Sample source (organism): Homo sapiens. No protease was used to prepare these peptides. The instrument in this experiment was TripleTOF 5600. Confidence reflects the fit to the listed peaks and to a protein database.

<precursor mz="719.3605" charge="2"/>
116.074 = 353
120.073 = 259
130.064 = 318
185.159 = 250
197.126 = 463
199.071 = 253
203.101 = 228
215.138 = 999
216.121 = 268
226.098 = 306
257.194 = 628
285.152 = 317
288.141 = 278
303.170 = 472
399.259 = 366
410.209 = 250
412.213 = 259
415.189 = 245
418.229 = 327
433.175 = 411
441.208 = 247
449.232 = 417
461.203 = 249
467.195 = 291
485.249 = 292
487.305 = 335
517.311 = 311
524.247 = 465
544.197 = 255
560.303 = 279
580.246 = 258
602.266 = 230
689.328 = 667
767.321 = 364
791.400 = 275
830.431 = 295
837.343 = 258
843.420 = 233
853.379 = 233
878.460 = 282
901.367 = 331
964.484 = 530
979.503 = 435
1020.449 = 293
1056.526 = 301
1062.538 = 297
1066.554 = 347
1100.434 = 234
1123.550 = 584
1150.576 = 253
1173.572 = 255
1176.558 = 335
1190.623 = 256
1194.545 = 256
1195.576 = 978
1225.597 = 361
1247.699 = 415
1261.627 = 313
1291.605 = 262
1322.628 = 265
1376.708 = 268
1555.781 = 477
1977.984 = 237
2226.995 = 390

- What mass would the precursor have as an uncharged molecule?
  Applying (m/z − 1.00728) × 2 yields 1436.706 Da.

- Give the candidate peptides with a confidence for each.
  EIESTFDVVSSKP [99%]

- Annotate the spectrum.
  y1 = 116.074 | y4 = 418.229 | y5 = 517.311 | y8 = 878.460 | y9 = 979.503 | y10 = 1066.554 | y11 = 1195.576 | b9 = 1020.449 | b11 = 1194.545 | b12 = 1322.628 | y12-NH3 = 1291.605 | b4-H2O = 441.208 | b6-H2O = 689.328 | b11-H2O = 1176.558 | a2 = 215.138 | int. SSK-H2O = 285.152 | int. SSK = 303.170